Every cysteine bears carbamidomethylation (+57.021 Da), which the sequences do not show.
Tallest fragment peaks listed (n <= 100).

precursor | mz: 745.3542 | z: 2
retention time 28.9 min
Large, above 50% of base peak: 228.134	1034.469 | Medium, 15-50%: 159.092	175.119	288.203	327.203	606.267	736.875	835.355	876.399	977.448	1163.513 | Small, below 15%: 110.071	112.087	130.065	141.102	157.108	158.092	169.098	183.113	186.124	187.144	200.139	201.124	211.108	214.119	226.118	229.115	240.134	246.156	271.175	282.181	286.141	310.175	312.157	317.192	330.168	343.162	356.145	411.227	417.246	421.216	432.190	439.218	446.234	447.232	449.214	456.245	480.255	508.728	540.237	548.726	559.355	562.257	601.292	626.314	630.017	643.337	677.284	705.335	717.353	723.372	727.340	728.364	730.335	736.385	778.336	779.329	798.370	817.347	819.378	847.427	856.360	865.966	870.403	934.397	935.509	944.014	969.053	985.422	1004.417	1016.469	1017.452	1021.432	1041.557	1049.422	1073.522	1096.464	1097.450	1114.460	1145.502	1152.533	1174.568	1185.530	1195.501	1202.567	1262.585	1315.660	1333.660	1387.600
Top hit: LNVEGTGNVCEAAR [99%]
Mods: only the fixed ones
Monoisotopic mass: 1488.6991 Da
Error: -3.5 ppm
Share of listed intensity explained: 52%
From protein: UDP-glucose 4-epimerase (FRAAL0508, Q0RTB8)
Position in protein: 70-83
Organism: Frankia alni
Assigned peaks: 112.087 is imm. R-NH3, 157.108 is y1-H2O, 158.092 is y1-NH3, 175.119 is y1, 186.124 is internal NV-CO, 200.139 is a2, 211.108 is b2-NH3, 214.119 is internal NV, 228.134 is b2, 246.156 is y2, 286.141 is internal VEG, 310.175 is b3-NH3, 317.192 is y3, 327.203 is b3, 343.162 is internal NVE, 439.218 is b4-NH3, 446.234 is y4, 456.245 is b4, 508.728 is y10-H2O++, 606.267 is y5, 705.335 is y6, 819.378 is y7, 876.399 is y8, 977.448 is y9, 1034.469 is y10, 1145.502 is y11-H2O, 1163.513 is y11, 1262.585 is y12
Looks chimeric with: RYEPTVTPEEIR (2+, m/z 745.39): 288.203 is y2, 417.246 is y3, 449.214 is b3, 643.337 is y5, 847.427 is b7, 1041.557 is y9, 1073.522 is b9, 1202.567 is b10, 1315.660 is b11, 1333.660 is y11

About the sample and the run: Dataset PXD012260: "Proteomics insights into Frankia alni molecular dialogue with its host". Material from Frankia alni ACN14a was analysed. The sample: strain: ACN14a. Proteolysis: trypsin. Instrument for these spectra: Q Exactive.